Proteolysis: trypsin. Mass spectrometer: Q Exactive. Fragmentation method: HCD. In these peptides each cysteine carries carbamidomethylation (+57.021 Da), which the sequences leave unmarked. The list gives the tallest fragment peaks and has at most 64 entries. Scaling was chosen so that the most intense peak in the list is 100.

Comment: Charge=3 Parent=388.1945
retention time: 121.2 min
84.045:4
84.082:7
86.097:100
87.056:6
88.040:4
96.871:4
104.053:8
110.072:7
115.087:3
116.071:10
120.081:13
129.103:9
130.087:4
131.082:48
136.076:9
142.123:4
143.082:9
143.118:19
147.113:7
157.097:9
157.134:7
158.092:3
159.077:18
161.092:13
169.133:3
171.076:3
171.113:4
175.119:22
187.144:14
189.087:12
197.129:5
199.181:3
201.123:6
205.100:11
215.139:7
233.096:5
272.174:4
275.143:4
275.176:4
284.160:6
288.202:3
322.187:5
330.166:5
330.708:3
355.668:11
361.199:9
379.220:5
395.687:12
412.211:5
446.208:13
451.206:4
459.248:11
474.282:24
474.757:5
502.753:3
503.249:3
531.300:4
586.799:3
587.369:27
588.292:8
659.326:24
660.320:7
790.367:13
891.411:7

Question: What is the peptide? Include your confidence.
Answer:
- SALTMAEHFR, high, 99%

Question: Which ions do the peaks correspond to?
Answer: 175.119 -> y1 +R, 322.187 -> y2 +F, 459.248 -> y3 +H, 588.292 -> y4 +E, 659.326 -> y5 +A, 330.166 -> y5++, 790.367 -> y6 +M, 395.687 -> y6++, 891.411 -> y7 +T, 446.208 -> y7++, 502.753 -> y8++ +L, 159.077 -> b2 +SA, 158.092 -> y1-NH3, 131.082 -> a2, 187.144 -> LT-CO internal, 197.129 -> LT-H2O internal, 205.100 -> TM-CO internal, 215.139 -> LT internal, 233.096 -> TM internal, 84.045 -> imm E-H2O, 86.097 -> imm L/I, 104.053 -> imm M, 110.072 -> imm H, 120.081 -> imm F

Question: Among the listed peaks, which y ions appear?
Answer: y1, y2, y3, y4, y5, y6, y7 and y8.

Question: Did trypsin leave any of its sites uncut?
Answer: Zero missed sites.

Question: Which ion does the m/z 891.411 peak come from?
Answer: That's y7 at m/z 891.411, in other words the last 7 residues (TMAEHFR), charge 1+.

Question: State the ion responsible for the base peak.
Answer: That's imm L/I at m/z 86.097, in other words the immonium ion of leucine or isoleucine.